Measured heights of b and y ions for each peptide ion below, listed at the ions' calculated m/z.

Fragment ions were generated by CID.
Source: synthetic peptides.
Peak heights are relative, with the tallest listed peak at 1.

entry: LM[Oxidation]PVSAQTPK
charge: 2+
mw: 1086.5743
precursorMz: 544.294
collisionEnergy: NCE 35
mzs: [244.166,261.127,316.174,345.213,358.180,414.235,457.248,473.272,487.752,615.317,631.341,730.409,743.376,827.462,844.423,941.476,974.498]
intensities: [0.099,0.215,0.008,0.013,0.014,0.109,0.053,0.028,0.038,0.005,0.055,0.012,0.011,1.000,0.015,0.009,0.017]
ion: ["y2","b2","y6++","y3","b3","y8++","b4","y4","y9++","b6","y6","y7","b7","y8","b8","b9","y9"]

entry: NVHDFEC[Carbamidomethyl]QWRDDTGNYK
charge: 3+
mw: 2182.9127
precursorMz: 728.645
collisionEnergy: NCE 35
mzs: [214.119,241.124,307.140,310.176,349.161,351.178,371.661,424.219,451.677,466.204,481.241,484.725,515.706,577.765,582.288,608.746,613.273,641.794,686.796,697.315,721.810,742.315,744.310,786.331,801.823,812.342,852.347,859.865,880.858,902.346,917.378,937.879,968.443,985.908,1019.411,1030.405,1035.442,1154.522,1216.484,1282.581,1372.585,1487.612]
intensities: [0.005,0.005,0.002,0.021,0.001,0.054,0.003,0.009,0.003,0.048,0.009,0.017,0.012,0.034,0.243,0.009,0.029,0.021,0.026,0.097,0.095,0.033,0.020,0.083,0.171,0.019,0.014,0.321,0.018,0.003,0.786,0.113,0.014,1.000,0.100,0.015,0.012,0.005,0.007,0.002,0.001,0.003]
ion: ["b2","y4++","b5++","y2","y6++","b3","b6++","y3","b7++","b4","y4","y8++","b8++","y9++","y5","b9++","b5","y10++","b10++","y6","y11++","b6","b11++","y12++","b12++","y7","b13++","y13++","b14++","b7","y14++","b15++","y8","y15++","b16++","b8","y16++","y9","b9","y10","b10","b11"]

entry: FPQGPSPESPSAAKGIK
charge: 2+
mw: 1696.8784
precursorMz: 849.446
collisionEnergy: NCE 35
mzs: [245.128,260.197,317.218,373.187,386.240,430.208,445.313,494.277,516.350,527.261,542.803,586.320,587.388,614.293,634.846,663.357,674.420,691.341,711.346,719.852,727.386,771.472,775.912,776.394,840.389,858.504,927.421,987.547,1024.473,1084.600,1111.505,1171.632,1182.543,1253.580,1268.684,1325.706,1381.675,1438.696,1453.765,1550.817,1551.780]
intensities: [0.004,0.003,0.078,0.034,0.005,0.047,0.039,0.006,0.031,0.007,0.074,0.025,0.025,0.053,0.033,0.190,0.024,0.010,0.081,0.225,0.099,0.159,0.500,0.500,1.000,0.127,0.038,0.022,0.009,0.236,0.029,0.036,0.060,0.093,0.219,0.255,0.139,0.026,0.030,0.003,0.022]
ion: ["b2","y2","y3","b3","y8++","b4","y4","y10++","y5","b5","y11++","y12++","y6","b6","y13++","y14++","y7","b14++","b7","b15++","y15++","y8","y16++","b16++","b8","y9","b9","y10","b10","y11","b11","y12","b12","b13","y13","y14","b14","b15","y15","y16","b16"]

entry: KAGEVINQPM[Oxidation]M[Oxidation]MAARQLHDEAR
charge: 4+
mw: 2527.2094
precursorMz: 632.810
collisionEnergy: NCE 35
mzs: [188.103,200.139,243.140,246.156,247.461,257.161,290.147,299.682,314.146,342.181,356.703,365.860,375.199,386.203,389.539,420.732,433.219,434.717,469.259,482.231,485.272,490.226,512.768,531.243,542.776,548.286,554.270,563.594,583.805,598.356,606.280,616.294,627.284,634.651,644.294,649.325,680.338,681.814,681.989,712.399,715.012,717.333,718.680,722.843,740.369,752.852,758.026,761.694,777.033,785.373,796.361,800.712,830.902,840.457,844.887,868.427,894.931,908.916,937.510,951.473,965.938,1022.480,1024.528,1077.516,1084.546,1095.565,1136.535,1142.038,1166.603,1177.556,1200.564,1231.581,1297.643,1362.621,1444.678]
intensities: [0.004,0.012,0.037,0.083,0.018,0.017,0.012,0.020,0.030,0.022,0.040,0.016,0.114,0.046,0.021,0.116,0.046,0.035,0.074,0.041,0.232,0.081,0.054,0.064,0.239,0.069,0.071,0.620,0.215,0.259,0.252,0.115,0.036,0.004,0.072,0.055,0.102,0.121,0.121,0.177,0.119,0.085,0.082,0.103,0.082,0.081,0.256,0.493,0.200,0.121,0.152,0.759,0.084,0.226,1.000,0.074,0.081,0.048,0.021,0.050,0.142,0.056,0.016,0.004,0.009,0.008,0.022,0.003,0.002,0.001,0.005,0.001,0.001,0.001,0.003]
ion: ["y3++","b2","b5++","y2","y6+++","b3","y7+++","b6++","y5++","y8+++","b7++","y9+++","y3","b4","y10+++","b8++","y11+++","y7++","b9++","y12+++","b5","y4","y8++","y13+++","b10++","y9++","b15+++","y14+++","y10++","b6","y15+++","b11++","y5","b17+++","y16+++","y11++","b18+++","b12++","y17+++","b7","y18+++","b13++","b19+++","y12++","y6","b14++","y19+++","b20+++","y20+++","b21+++","y13++","y21+++","b15++","b8","y14++","y7","b16++","y15++","b9","b17++","y16++","y17++","y8","b19++","b10","y9","y19++","b20++","y10","b21++","y21++","b11","y11","b12","y12"]

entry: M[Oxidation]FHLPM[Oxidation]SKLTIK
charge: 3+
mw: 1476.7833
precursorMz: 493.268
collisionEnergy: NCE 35
mzs: [147.113,181.126,216.589,237.668,260.197,273.131,295.111,345.231,361.245,395.175,418.749,432.170,467.276,474.329,502.738,523.818,545.254,559.280,592.347,602.424,609.804,642.307,665.881,666.346,689.456,789.342,836.491,876.374,933.544,1004.469,1117.553]
intensities: [0.146,0.059,0.024,0.007,0.455,0.018,0.192,0.009,0.078,0.455,0.144,0.196,0.909,0.299,0.021,0.508,0.456,0.090,1.000,0.129,0.374,0.033,0.196,0.617,0.153,0.127,0.048,0.049,0.191,0.033,0.011]
ion: ["y1","y3++","b3++","y4++","y2","b4++","b2","y6++","y3","b6++","y7++","b3","y8++","y4","b8++","y9++","b4","b9++","y10++","y5","b10++","b5","y11++","b11++","y6","b6","y7","b7","y8","b8","b9"]

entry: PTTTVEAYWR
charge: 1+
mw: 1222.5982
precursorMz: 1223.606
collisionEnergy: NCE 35
mzs: [401.203,500.271,524.262,595.299,629.314,700.351,724.341,823.410,863.415,924.457,1025.505,1049.494,1126.553]
intensities: [0.020,0.025,0.057,1.000,0.123,0.118,0.055,0.093,0.119,0.120,0.094,0.079,0.076]
ion: ["b4","b5","y3","y4","b6","b7","y5","y6","b8","y7","y8","b9","y9"]

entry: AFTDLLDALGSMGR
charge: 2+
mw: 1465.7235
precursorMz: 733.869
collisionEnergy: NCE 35
mzs: [219.113,232.140,320.160,346.181,363.181,403.695,435.187,450.213,460.237,507.234,516.779,548.271,574.292,620.318,624.816,661.356,691.356,698.350,776.383,806.383,847.420,919.467,960.504,1017.525,1032.551,1104.557,1147.578,1235.598,1248.625,1292.619]
intensities: [0.017,0.058,0.020,0.010,0.116,0.024,0.024,0.367,0.014,1.000,0.032,0.468,0.031,0.398,0.094,0.263,0.174,0.052,0.110,0.508,0.290,0.267,0.652,0.255,0.074,0.118,0.064,0.041,0.057,0.039]
ion: ["b2","y2","b3","y7++","y3","y8++","b4","y4","y9++","y5","y10++","b5","y11++","y6","y12++","b6","y7","y13++","b7","y8","b8","y9","b9","b10","y10","b11","y11","b12","y12","b13"]

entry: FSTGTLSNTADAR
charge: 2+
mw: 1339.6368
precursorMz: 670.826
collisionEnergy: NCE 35
mzs: [235.108,246.156,324.159,336.155,361.183,367.675,393.177,424.217,432.220,474.741,494.225,503.252,533.268,553.775,597.291,607.309,647.311,694.341,734.343,808.384,847.427,909.431,948.474,980.468,1005.496,1095.495,1106.544,1166.532,1193.576]
intensities: [0.019,0.265,0.001,0.007,0.095,0.001,0.013,0.045,0.089,0.015,0.066,0.008,0.135,0.484,0.068,0.146,0.279,0.028,1.000,0.030,0.497,0.029,0.162,0.036,0.222,0.229,0.097,0.022,0.011]
ion: ["b2","y2","y6++","b3","y3","y7++","b4","y8++","y4","y9++","b5","y10++","y5","y11++","y12++","b6","y6","b7","y7","b8","y8","b9","y9","b10","y10","b11","y11","b12","y12"]